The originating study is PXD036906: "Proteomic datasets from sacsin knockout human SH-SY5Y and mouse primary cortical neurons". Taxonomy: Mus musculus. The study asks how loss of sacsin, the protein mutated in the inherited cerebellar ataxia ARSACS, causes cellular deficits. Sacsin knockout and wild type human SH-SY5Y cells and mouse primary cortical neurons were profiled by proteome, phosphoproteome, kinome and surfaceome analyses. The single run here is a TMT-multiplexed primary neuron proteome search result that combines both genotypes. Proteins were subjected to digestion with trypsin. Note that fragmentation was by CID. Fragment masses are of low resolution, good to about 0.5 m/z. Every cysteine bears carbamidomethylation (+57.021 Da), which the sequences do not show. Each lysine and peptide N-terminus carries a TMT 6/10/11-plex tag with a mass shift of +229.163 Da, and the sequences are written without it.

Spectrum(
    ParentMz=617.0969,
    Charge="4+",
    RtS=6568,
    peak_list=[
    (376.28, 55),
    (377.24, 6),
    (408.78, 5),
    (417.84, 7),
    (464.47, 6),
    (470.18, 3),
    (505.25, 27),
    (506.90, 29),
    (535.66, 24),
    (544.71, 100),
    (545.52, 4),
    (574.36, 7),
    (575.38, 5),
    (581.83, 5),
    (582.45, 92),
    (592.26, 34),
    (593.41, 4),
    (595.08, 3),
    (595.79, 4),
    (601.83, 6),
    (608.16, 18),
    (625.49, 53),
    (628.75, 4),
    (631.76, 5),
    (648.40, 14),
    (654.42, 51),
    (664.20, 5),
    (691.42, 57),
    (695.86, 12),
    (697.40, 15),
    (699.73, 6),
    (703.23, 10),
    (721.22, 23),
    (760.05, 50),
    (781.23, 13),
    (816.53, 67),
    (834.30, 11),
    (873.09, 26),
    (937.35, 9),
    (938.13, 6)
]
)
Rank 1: RLEAAYTDLQQILESEK
Confidence: secure, 99%
Modifications: only the fixed ones
Molecular formula: C103[13C]8H183N25[15N]2O35
Share of listed intensity explained: 40%
Bond coverage: 8 of 16
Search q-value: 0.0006
Protein: Tubulin-specific chaperone A (Tbca, P48428)
Species: Mus musculus
Order not fixed by the main ion series: R1-L9
Peak annotations: y(1) at 376.28, y(1) M+1 at 377.24, y(5)(2+) at 417.84, y(2) at 505.25, y(3)-18 at 574.36, y(3) at 592.26, y(3) M+1 at 593.41, b(9)(2+) at 631.76, b(10)(2+) at 695.86, y(4)-18 at 703.23, y(4) at 721.22, b(11)(2+) at 760.05, b(12)(2+) at 816.53, y(5) at 834.30, b(13)(2+) at 873.09, b(14)(2+) at 937.35